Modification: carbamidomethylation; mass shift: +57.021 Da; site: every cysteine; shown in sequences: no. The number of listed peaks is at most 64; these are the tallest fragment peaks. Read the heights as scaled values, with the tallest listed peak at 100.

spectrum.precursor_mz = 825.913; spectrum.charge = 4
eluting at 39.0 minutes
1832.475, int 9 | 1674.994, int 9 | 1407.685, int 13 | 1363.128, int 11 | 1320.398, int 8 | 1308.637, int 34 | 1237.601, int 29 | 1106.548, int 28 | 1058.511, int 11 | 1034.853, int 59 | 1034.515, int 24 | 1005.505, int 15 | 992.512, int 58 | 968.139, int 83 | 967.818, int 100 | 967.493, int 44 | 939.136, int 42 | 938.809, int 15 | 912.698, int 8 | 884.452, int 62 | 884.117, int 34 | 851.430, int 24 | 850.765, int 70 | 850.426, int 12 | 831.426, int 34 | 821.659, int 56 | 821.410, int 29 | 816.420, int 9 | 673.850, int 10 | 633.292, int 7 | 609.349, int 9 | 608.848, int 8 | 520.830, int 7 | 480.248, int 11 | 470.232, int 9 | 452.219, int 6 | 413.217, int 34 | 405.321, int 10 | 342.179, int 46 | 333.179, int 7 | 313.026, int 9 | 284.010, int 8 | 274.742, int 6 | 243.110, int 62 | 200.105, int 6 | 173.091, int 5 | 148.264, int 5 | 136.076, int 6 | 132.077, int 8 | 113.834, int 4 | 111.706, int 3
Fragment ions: 609.35 = y(10)++ | 673.85 = y(11)++ | 851.43 = y(14)++ | 1005.51 = y(17)++ | 850.77 = y(22)+++ | 884.45 = y(23)+++ | 1407.69 = y(24)++ | 938.81 = y(24)+++ | 967.82 = y(25)+++ | 1034.52 = y(27)+++ | 200.11 = b(2) | 470.23 = b(5)-NH3 | 633.29 = b(6)-NH3 | 821.41 = parent-H2O++++ | 821.66 = parent-NH3++++ | 136.08 = Y immonium | 939.14 = y(24)+++ isotope | 1034.85 = y(27)+++ isotope
Plausible peptides:
1. QASISYTGPTERPPNEPEETPVQ(deam)RPSLYR 80%
2. QASISYTGPTERPPN(deam)EPEETPVQRPSLYR 10%
Organism: Homo sapiens

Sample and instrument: Derived from Homo sapiens. Acquired with HCD fragmentation.